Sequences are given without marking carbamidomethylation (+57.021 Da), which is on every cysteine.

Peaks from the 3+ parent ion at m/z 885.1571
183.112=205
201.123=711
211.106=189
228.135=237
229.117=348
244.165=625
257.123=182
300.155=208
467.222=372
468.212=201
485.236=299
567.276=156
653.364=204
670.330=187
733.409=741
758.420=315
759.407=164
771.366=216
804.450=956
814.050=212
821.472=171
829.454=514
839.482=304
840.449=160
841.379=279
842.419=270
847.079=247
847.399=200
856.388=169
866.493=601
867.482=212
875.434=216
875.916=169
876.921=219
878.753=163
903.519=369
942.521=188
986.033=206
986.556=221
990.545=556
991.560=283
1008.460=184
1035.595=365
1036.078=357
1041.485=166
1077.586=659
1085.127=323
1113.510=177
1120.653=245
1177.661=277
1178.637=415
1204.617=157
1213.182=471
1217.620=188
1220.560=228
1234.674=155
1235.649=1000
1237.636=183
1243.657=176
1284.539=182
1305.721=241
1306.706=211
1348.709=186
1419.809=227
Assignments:
- 201.123: a2
- 211.106: b2-H2O
- 228.135: int. VAG
- 229.117: b2
- 257.123: int. ANA
- 300.155: b3
- 467.222: b5-H2O
- 468.212: b5-NH3
- 485.236: b5
- 567.276: b6-NH3
- 653.364: b13^2
- 733.409: y7
- 804.450: y8
- 821.472: b8-H2O
- 839.482: b8
- 903.519: y9
- 986.033: y20^2
- 990.545: y10
- 1035.595: y21^2
- 1077.586: y11
- 1085.127: y22^2
- 1120.653: y23^2
- 1177.661: y24^2
- 1178.637: y12
- 1213.182: y25^2
- 1217.620: y13-H2O
- 1234.674: b12
- 1235.649: y13
- 1305.721: b13
- 1348.709: y14
Possible sequences:
- EVANAVVRPLGQALGTSSVAGSESLLK - 0.99
Elemental formula: C114H197N33O39 | Theoretical neutral mass: 2652.4446 Da | Error: +1.8 ppm | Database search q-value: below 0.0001 | Measured neutral mass: 2652.449 Da | Residues the ladder does not order: E1-V2, P9-Q12, G21-K27

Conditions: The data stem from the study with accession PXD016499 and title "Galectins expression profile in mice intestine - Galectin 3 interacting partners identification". The biological material was derived from Mus musculus. Conditions of this sample: strain: C57BL/6; material: jejunum enterocytes. enzyme=trypsin. Note that fragmentation was by HCD.